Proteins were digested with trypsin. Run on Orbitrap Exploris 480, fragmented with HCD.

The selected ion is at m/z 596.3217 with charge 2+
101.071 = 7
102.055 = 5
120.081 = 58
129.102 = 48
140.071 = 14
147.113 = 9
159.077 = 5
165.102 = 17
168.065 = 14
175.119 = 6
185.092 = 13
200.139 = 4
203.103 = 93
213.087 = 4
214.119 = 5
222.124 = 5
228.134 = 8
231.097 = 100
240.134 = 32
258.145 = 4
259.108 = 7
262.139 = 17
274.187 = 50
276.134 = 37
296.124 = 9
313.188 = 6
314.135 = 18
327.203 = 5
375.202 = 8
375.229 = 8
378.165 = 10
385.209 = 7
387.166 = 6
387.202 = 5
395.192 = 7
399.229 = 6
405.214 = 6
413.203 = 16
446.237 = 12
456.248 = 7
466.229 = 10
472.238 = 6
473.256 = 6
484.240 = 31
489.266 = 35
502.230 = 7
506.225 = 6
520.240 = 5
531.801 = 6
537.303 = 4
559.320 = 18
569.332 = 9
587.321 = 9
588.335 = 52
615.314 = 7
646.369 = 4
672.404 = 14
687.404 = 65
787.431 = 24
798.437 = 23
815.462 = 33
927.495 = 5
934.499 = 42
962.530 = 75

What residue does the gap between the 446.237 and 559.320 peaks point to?
A residue mass of 113.084, that of leucine or isoleucine (L/I), matches the observed gap of 113.083.

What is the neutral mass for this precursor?
It is 1190.629 Da, since (m/z − 1.00728) × 2 gives that value.

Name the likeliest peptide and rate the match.
1. EKFDIIGDVR: firm

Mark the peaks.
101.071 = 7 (none)
102.055 = 5 (a1+)
120.081 = 58 (immonium F)
129.102 = 48 (none)
140.071 = 14 (none)
147.113 = 9 (none)
159.077 = 5 (none)
165.102 = 17 (none)
168.065 = 14 (none)
175.119 = 6 (y1+)
185.092 = 13 (none)
200.139 = 4 (none)
203.103 = 93 (none)
213.087 = 4 (none)
214.119 = 5 (none)
222.124 = 5 (none)
228.134 = 8 (none)
231.097 = 100 (none)
240.134 = 32 (b2-H2O+)
258.145 = 4 (b2+)
259.108 = 7 (none)
262.139 = 17 (none)
274.187 = 50 (y2+)
276.134 = 37 (none)
296.124 = 9 (none)
313.188 = 6 (none)
314.135 = 18 (none)
327.203 = 5 (none)
375.202 = 8 (none)
375.229 = 8 (none)
378.165 = 10 (none)
385.209 = 7 (int(IGDV))
387.166 = 6 (none)
387.202 = 5 (b3-H2O+)
395.192 = 7 (none)
399.229 = 6 (none)
405.214 = 6 (b3+)
413.203 = 16 (none)
446.237 = 12 (y4+)
456.248 = 7 (none)
466.229 = 10 (none)
472.238 = 6 (none)
473.256 = 6 (none)
484.240 = 31 (none)
489.266 = 35 (none)
502.230 = 7 (b4-H2O+)
506.225 = 6 (none)
520.240 = 5 (b4+)
531.801 = 6 (y9++)
537.303 = 4 (none)
559.320 = 18 (y5+)
569.332 = 9 (none)
587.321 = 9 (prec-H2O++)
588.335 = 52 (none)
615.314 = 7 (b5-H2O+)
646.369 = 4 (none)
672.404 = 14 (y6+)
687.404 = 65 (none)
787.431 = 24 (y7+)
798.437 = 23 (none)
815.462 = 33 (none)
927.495 = 5 (none)
934.499 = 42 (y8+)
962.530 = 75 (none)

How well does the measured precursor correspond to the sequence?
Calculated m/z 596.3220 implies an error of -0.6 ppm.

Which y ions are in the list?
y1, y2, y4, y5, y6, y7, y8 and y9.